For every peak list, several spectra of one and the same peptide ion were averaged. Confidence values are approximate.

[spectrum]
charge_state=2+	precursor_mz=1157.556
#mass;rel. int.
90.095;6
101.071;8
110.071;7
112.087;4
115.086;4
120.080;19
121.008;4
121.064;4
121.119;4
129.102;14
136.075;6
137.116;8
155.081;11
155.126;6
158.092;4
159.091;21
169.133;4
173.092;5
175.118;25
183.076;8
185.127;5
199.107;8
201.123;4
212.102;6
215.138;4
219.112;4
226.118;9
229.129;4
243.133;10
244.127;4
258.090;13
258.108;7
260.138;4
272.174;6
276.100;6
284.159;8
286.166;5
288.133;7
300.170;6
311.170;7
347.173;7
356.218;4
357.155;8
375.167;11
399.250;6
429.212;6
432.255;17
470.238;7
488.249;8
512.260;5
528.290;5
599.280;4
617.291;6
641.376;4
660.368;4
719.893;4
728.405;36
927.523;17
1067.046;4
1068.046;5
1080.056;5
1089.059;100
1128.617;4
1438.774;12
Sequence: ATC[Carbamidomethyl]VFAE[Phospho]PQFRPAVVESVAR (probable)
Calculated monoisotopic mass: 2313.0977 Da
Explained intensity: 29%
Bond coverage: 6 of 19
Ions assigned:
175.118  y1
432.255  y4
660.368  y6
927.523  y9
728.405  y13++
173.092  b2
158.092  y1-NH3
229.129  y2-NH3
1438.774  y13-NH3
719.893  y13-NH3++
155.081  b2-H2O
101.071  immonium Q
112.087  immonium R-NH3
120.080  immonium F

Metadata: The biological material was derived from Escherichia coli. The fragments were produced by HCD.